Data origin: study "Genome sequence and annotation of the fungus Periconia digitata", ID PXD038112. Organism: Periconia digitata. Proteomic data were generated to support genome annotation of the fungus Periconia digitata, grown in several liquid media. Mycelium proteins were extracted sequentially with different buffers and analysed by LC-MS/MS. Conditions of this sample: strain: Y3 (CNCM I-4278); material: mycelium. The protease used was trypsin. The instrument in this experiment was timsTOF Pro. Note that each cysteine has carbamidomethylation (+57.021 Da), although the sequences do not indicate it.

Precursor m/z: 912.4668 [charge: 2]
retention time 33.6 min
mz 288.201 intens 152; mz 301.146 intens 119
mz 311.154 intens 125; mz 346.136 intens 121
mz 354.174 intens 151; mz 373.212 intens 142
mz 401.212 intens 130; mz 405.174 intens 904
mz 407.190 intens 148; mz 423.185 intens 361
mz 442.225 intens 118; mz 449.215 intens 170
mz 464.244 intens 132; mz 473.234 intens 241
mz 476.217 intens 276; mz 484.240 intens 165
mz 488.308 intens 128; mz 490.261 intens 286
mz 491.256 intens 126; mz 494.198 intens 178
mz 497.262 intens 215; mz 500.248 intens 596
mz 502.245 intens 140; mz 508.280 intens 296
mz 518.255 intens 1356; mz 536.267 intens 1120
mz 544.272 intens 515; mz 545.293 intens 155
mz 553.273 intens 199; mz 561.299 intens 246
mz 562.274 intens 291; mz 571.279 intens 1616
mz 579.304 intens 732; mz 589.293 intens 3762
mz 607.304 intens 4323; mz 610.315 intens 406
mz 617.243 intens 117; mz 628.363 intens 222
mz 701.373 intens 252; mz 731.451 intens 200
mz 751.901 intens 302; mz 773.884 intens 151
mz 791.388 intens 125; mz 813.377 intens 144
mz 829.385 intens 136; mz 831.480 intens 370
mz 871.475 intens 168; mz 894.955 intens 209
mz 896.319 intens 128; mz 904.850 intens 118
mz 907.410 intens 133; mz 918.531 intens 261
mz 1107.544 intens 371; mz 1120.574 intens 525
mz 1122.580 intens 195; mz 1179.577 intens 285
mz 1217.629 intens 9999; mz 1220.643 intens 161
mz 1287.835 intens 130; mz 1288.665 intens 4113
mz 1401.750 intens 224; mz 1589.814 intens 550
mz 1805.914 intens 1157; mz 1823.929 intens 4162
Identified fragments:
m/z 288.201: y2
m/z 831.480: y7
m/z 1120.574: y10
m/z 1217.629: y11
m/z 1288.665: y12
m/z 1401.750: y13
m/z 701.373: y13(2+)
m/z 751.901: y14(2+)
m/z 1589.814: y15
m/z 423.185: b4
m/z 536.267: b5
m/z 607.304: b6
m/z 791.388: b8
m/z 405.174: b4-H2O
m/z 518.255: b5-H2O
m/z 589.293: b6-H2O
m/z 1823.929: precursor
Proposed sequence: SFSTLAPSDSTELTVLR
Estimated confidence: 99%
Modifications: none
Elemental formula: C79H130N20O29
Calculated mass: 1822.9313 Da
Bonds covered: 9 of 16
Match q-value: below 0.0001
Precursor neutral mass: 1822.919 Da
Residues whose order the peaks leave open: S1-F2, D9-S10, T11-V15, L16-R17